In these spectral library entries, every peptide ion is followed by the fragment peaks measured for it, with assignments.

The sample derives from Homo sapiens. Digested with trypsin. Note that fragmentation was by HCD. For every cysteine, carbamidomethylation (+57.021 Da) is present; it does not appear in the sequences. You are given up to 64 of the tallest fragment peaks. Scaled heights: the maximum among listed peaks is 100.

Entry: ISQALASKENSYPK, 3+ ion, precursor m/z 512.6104
picco 101.072 int. 23 <immonium Q>, picco 102.056 int. 11 <immonium E>
picco 104.054 int. 12, picco 105.067 int. 35
picco 110.072 int. 44, picco 112.088 int. 12
picco 115.088 int. 11, picco 120.082 int. 51
picco 129.103 int. 100 <y1-H2O>, picco 130.087 int. 28 <y1-NH3>
picco 136.077 int. 43 <immonium Y>, picco 147.113 int. 44 <y1>
picco 155.082 int. 16, picco 157.134 int. 30
picco 167.094 int. 6, picco 173.093 int. 10
picco 173.129 int. 23 <a2>, picco 175.120 int. 42
picco 182.093 int. 6, picco 185.129 int. 13
picco 195.089 int. 10, picco 200.103 int. 9
picco 201.124 int. 17 <b2>, picco 213.034 int. 6
picco 216.099 int. 35, picco 226.120 int. 11
picco 226.156 int. 15 <y2-H2O>, picco 234.146 int. 10
picco 244.166 int. 60 <y2>, picco 248.070 int. 10
picco 287.136 int. 32 <SQA internal>, picco 321.672 int. 11
picco 361.221 int. 16, picco 541.276 int. 11
picco 555.304 int. 14, picco 568.799 int. 10 <y10^2>
picco 574.335 int. 11, picco 596.316 int. 11
picco 604.325 int. 6 <y11^2>, picco 604.822 int. 20
picco 607.272 int. 12, picco 609.324 int. 11
picco 614.328 int. 14, picco 642.333 int. 39
picco 646.364 int. 23, picco 647.324 int. 15
picco 659.846 int. 6 <y12-NH3^2>, picco 684.367 int. 6
picco 694.294 int. 11, picco 703.342 int. 10
picco 711.867 int. 21 <y13^2>, picco 713.372 int. 29
picco 737.353 int. 12 <y6>, picco 740.364 int. 6
picco 777.380 int. 18, picco 825.393 int. 6
picco 840.444 int. 6, picco 854.411 int. 11
picco 865.454 int. 9 <y7>, picco 952.476 int. 20 <y8>
picco 1023.516 int. 26 <y9>, picco 1024.505 int. 14
picco 1136.596 int. 10 <y10>, picco 1207.615 int. 6
How sure: 99%

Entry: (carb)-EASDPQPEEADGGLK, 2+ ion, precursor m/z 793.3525
picco 145.061 int. 6 <a1>, picco 147.113 int. 4 <y1>
picco 173.055 int. 26 <b1>, picco 175.119 int. 3
picco 197.128 int. 3, picco 198.124 int. 4 <PQ-CO internal>
picco 201.086 int. 6 <EA internal>, picco 204.134 int. 3
picco 215.139 int. 8, picco 217.082 int. 5
picco 226.118 int. 32 <PQ internal>, picco 244.092 int. 18 <b2>
picco 256.092 int. 5 <ASD-H2O internal>, picco 270.107 int. 3
picco 274.102 int. 3 <ASD internal>, picco 313.113 int. 3 <b3-H2O>
picco 331.125 int. 3 <b3>, picco 341.145 int. 4 <DPQ internal>
picco 356.144 int. 3 <PEE internal>, picco 364.150 int. 9
picco 374.240 int. 9 <y4>, picco 428.139 int. 4 <b4-H2O>
picco 458.224 int. 4 <y9^2>, picco 480.282 int. 3
picco 489.268 int. 3 <y5>, picco 499.214 int. 4
picco 511.217 int. 3, picco 542.208 int. 4 <PEEAD internal>
picco 551.321 int. 5, picco 560.306 int. 5 <y6>
picco 562.063 int. 4, picco 562.267 int. 4 <y11-NH3^2>
picco 570.780 int. 18 <y11^2>, picco 656.867 int. 3
picco 664.320 int. 3, picco 680.358 int. 3
picco 689.343 int. 6 <y7>, picco 732.850 int. 3
picco 741.360 int. 7, picco 741.848 int. 6
picco 751.404 int. 9, picco 752.396 int. 3
picco 759.033 int. 3, picco 767.319 int. 4
picco 784.370 int. 4, picco 800.389 int. 3
picco 802.361 int. 4, picco 859.376 int. 18
picco 871.428 int. 4, picco 897.431 int. 5 <y9-H2O>
picco 915.440 int. 100 <y9>, picco 970.497 int. 4
picco 972.457 int. 10, picco 994.454 int. 3
picco 1017.566 int. 3, picco 1026.473 int. 7 <y10-NH3>
picco 1043.496 int. 3 <y10>, picco 1069.571 int. 5
picco 1119.532 int. 5, picco 1122.532 int. 3 <y11-H2O>
picco 1140.553 int. 54 <y11>, picco 1255.582 int. 6 <y12>
picco 1342.586 int. 5, picco 1385.580 int. 10
How sure: 99%

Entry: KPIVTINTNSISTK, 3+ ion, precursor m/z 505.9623
picco 110.071 int. 5, picco 110.509 int. 3
picco 120.081 int. 12, picco 122.739 int. 3
picco 129.102 int. 44 <y1-H2O>, picco 130.086 int. 14 <y1-NH3>
picco 136.076 int. 8, picco 147.113 int. 35 <y1>
picco 170.093 int. 5, picco 171.076 int. 4 <ST-H2O internal>
picco 173.092 int. 5, picco 175.119 int. 8
picco 183.149 int. 29, picco 187.144 int. 13
picco 189.086 int. 4 <ST internal>, picco 198.087 int. 5 <NT-H2O internal>
picco 201.123 int. 7 <VT internal>, picco 204.794 int. 4
picco 211.144 int. 27 <b4-NH3^2>, picco 216.098 int. 25 <NT internal>
picco 226.155 int. 12 <b2>, picco 228.135 int. 8 <IN internal>
picco 230.149 int. 6 <y2-H2O>, picco 231.006 int. 7
picco 240.922 int. 6, picco 242.478 int. 6
picco 248.160 int. 23 <y2>, picco 268.089 int. 5
picco 282.143 int. 7, picco 310.212 int. 11 <PIV internal>
picco 321.228 int. 23 <b3-H2O>, picco 325.225 int. 6
picco 335.192 int. 79 <y3>, picco 339.239 int. 23 <b3>
picco 393.247 int. 7, picco 401.711 int. 6
picco 411.259 int. 13 <PIVT internal>, picco 415.700 int. 6
picco 423.718 int. 14 <y8-H2O^2>, picco 438.308 int. 46 <b4>
picco 448.278 int. 26 <y4>, picco 521.344 int. 52 <b5-H2O>
picco 535.307 int. 54 <y5>, picco 539.355 int. 100 <b5>
picco 632.324 int. 23 <y6-NH3>, picco 634.430 int. 10 <b6-H2O>
picco 649.349 int. 37 <y6>, picco 652.438 int. 41 <b6>
picco 732.388 int. 7 <y7-H2O>, picco 733.383 int. 8
picco 750.398 int. 35 <y7>, picco 751.388 int. 8
picco 766.481 int. 12 <b7>, picco 781.383 int. 9
picco 829.405 int. 13, picco 846.445 int. 9
picco 847.419 int. 30 <y8-NH3>, picco 864.427 int. 19
picco 931.226 int. 6
How sure: 99%

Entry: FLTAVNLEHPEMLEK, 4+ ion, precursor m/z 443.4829
picco 102.056 int. 13 <immonium E>, picco 110.072 int. 81 <immonium H>
picco 120.081 int. 100 <immonium F>, picco 129.103 int. 45 <y1-H2O>
picco 130.087 int. 28 <y1-NH3>, picco 133.086 int. 9
picco 136.076 int. 26, picco 147.113 int. 35 <y1>
picco 155.118 int. 8, picco 157.134 int. 12
picco 173.093 int. 14 <TA internal>, picco 175.119 int. 24
picco 183.113 int. 18, picco 183.150 int. 9
picco 185.129 int. 17, picco 187.145 int. 10 <LT-CO internal>
picco 197.129 int. 11 <LT-H2O internal>, picco 199.181 int. 8
picco 200.140 int. 45 <NL-CO internal>, picco 211.145 int. 9
picco 215.139 int. 22 <LT internal>, picco 221.104 int. 9
picco 227.103 int. 22 <PE internal>, picco 228.135 int. 21 <NL internal>
picco 233.165 int. 54 <a2>, picco 239.095 int. 10
picco 240.134 int. 9, picco 249.099 int. 17 <EH-H2O internal>
picco 258.145 int. 19 <y2-H2O>, picco 261.160 int. 44 <b2>
picco 267.109 int. 20 <EH internal>, picco 270.109 int. 15
picco 276.156 int. 12 <y2>, picco 288.119 int. 12
picco 288.204 int. 13, picco 325.152 int. 9
picco 344.197 int. 62 <b3-H2O>, picco 358.143 int. 17 <PEM internal>
picco 362.208 int. 32 <b3>, picco 373.691 int. 10 <y6^2>
picco 380.194 int. 9 <LEH internal>, picco 387.240 int. 11
picco 389.242 int. 12 <y3>, picco 399.237 int. 8
picco 401.149 int. 9, picco 415.235 int. 41 <b4-H2O>
picco 416.262 int. 18, picco 433.245 int. 23 <b4>
picco 477.211 int. 13, picco 493.804 int. 10
picco 497.737 int. 15 <y8-H2O^2>, picco 506.743 int. 9 <y8^2>
picco 520.281 int. 13 <y4>, picco 529.346 int. 10
picco 545.342 int. 15, picco 563.285 int. 14 <y9^2>
picco 600.278 int. 9, picco 611.793 int. 25 <y10-NH3^2>
picco 620.307 int. 14 <y10^2>, picco 658.425 int. 22
picco 659.378 int. 9, picco 661.403 int. 9
picco 746.376 int. 82 <y6>, picco 883.436 int. 18 <y7>
How sure: 99%